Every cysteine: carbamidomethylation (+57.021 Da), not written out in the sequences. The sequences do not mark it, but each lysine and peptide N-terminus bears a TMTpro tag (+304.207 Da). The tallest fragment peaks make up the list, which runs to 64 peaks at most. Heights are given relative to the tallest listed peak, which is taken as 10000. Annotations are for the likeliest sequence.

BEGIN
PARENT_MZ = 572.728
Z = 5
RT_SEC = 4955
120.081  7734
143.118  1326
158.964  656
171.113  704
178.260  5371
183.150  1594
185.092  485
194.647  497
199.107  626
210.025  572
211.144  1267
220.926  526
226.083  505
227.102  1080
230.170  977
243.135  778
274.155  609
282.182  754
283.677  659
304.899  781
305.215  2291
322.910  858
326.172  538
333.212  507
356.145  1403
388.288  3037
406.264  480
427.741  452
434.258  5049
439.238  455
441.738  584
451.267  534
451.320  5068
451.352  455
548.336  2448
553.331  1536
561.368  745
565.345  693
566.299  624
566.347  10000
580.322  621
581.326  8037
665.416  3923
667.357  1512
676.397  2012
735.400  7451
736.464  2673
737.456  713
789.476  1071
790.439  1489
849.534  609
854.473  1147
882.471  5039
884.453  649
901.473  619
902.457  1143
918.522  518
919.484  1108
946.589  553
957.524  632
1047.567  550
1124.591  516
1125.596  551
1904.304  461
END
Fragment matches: 451.320: y1; 566.347: y2; 283.677: y2²⁺; 665.416: y3; 333.212: y3²⁺; 849.534: y5; 946.589: y6; 434.258: b1; 581.326: b2; 735.400: b4; 882.471: b5; 1124.591: b7; 957.524: b11²⁺; 548.336: y2-H2O; 406.264: a1; 553.331: a2; 854.473: a5; 143.118: int AV-CO; 171.113: int AV; 183.150: int PL-CO; 211.144: int PL; 243.135: int LE; 282.182: int PLA; 326.172: int DPL; 561.368: int QK; 676.397: int QKD; 790.439: int NQKD; 120.081: F immonium; 305.215: intact tag; 1125.596: b7 isotope
Sequence: EFPGFLENQKDPLAVDK [confident, 99%]
Modified residues: only the fixed ones; Theoretical neutral mass: 2858.6000 Da; Organism: Mus musculus; Observed mass: 2858.604 Da

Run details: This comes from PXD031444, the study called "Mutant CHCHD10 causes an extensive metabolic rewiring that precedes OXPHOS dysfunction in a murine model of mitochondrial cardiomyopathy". The sample material stems from Mus musculus. The sample: material: heart. Digested with trypsin. These are HCD spectra acquired on Orbitrap Fusion Lumos.